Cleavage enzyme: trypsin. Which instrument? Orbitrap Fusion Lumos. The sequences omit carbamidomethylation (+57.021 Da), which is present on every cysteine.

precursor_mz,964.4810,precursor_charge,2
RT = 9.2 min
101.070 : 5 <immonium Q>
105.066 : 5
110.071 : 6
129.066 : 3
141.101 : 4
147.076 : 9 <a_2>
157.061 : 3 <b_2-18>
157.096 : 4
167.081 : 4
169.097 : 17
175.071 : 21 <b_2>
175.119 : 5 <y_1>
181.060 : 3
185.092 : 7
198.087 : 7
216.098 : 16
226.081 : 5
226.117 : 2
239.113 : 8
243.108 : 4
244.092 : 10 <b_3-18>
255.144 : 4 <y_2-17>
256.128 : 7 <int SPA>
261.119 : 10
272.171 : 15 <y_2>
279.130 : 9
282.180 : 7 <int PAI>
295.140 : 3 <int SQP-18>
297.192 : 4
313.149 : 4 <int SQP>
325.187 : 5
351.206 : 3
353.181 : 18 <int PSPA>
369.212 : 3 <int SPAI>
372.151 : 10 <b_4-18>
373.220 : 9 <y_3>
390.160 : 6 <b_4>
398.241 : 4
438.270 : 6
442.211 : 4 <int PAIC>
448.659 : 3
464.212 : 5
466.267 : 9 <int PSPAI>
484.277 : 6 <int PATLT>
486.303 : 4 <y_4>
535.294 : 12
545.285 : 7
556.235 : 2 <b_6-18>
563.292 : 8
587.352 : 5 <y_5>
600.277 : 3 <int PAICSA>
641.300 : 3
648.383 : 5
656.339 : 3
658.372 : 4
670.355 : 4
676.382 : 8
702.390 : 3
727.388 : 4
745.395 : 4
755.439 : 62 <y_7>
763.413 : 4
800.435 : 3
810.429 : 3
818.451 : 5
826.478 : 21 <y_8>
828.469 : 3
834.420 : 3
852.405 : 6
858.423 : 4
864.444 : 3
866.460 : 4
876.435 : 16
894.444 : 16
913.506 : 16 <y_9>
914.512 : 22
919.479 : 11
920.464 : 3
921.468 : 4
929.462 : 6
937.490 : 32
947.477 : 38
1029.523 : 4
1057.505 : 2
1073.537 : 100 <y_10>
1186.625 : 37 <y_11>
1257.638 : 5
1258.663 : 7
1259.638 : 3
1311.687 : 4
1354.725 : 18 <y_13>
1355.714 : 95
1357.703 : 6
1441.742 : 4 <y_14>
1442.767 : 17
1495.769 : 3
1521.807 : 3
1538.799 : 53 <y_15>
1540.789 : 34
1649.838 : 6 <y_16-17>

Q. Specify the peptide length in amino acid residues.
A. It contains 19 residues.

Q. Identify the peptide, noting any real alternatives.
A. SSSQPSPAICSAPATLTPR - 99%